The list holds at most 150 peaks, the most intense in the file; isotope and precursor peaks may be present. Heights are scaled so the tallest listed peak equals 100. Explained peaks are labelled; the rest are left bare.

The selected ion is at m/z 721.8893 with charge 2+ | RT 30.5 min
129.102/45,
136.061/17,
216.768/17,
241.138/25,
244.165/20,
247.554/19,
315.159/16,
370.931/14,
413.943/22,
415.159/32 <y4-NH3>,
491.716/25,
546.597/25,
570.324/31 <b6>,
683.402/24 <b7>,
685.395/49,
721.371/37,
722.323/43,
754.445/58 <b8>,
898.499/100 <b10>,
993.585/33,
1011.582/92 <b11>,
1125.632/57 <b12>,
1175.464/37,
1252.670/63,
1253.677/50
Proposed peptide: KPGSTVIAGSINQNG
Reliability: 0.90
Modified residues: none; Cleavages seen: 6 of 14; Residues whose order the peaks leave open: K1-V6, G9-S10, Q13-G15

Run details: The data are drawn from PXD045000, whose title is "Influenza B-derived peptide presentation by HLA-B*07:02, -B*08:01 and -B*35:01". Sample origin: Homo sapiens. Sample conditions: strain: C1R.B*35:01; material: B-lymphoblastoid cells; genotype: transfected with HLA-B*35:01; treatment: uninfected; extract: HLA class I peptides immunopurified with W6/32 antibody; fraction: pool 9. Digestion: none; peptides measured without protease treatment. Spectra were acquired on Q Exactive.